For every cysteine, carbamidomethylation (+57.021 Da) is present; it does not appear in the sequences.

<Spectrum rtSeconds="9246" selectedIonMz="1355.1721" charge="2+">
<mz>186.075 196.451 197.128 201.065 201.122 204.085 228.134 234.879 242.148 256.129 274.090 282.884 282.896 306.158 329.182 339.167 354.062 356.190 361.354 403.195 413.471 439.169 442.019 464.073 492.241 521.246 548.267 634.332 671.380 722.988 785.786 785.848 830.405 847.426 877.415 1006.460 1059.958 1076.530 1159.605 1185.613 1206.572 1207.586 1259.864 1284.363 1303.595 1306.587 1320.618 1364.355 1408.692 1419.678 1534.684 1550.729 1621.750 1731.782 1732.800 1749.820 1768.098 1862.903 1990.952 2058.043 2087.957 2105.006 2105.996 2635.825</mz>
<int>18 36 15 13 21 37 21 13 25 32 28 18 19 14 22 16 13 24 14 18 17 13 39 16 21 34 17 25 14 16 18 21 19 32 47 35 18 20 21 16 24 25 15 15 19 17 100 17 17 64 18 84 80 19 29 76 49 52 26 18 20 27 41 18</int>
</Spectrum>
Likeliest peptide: YSLQLNQLQAMVNSLENELSQMR
Posterior probability: 99%
Also possible: none
PTMs: none | Calculated monoisotopic mass: 2708.3262 Da | Matched intensity: 60% | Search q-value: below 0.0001 | Protein match: Keratin 97 (LOC115578798, A0A671TRP5) | Residues: 319-341 | Precursor neutral mass: 2708.330 Da | Residues whose order the peaks leave open: Y1-Q4, S14-L15, N17-E18, S20-Q21, M22-R23
Peaks accounted for: 306.158 = y2 | 521.246 = y4 | 634.332 = y5 | 877.415 = y7 | 1006.460 = y8 | 1206.572 = y10 | 1320.618 = y11 | 1419.678 = y12 | 1550.729 = y13 | 1621.750 = y14 | 1749.820 = y15 | 1862.903 = y16 | 1990.952 = y17 | 2105.006 = y18 | 492.241 = b4 | 847.426 = b7 | 1159.605 = b10 | 1303.595 = y11-NH3 | 1731.782 = y15-H2O | 1732.800 = y15-NH3 | 2087.957 = y18-NH3 | 830.405 = b7-NH3 | 201.122 = internal SL | 228.134 = internal LN | 242.148 = internal LQ | 329.182 = internal SLQ | 356.190 = internal QLN | 1207.586 = y10 iso1 | 2105.996 = y18 iso1

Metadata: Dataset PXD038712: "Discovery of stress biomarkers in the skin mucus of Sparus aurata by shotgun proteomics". Sample source (organism): Sparus aurata. The sample: material: skin mucus; treatment: hypoxia. Digest: trypsin. Source instrument: Q Exactive.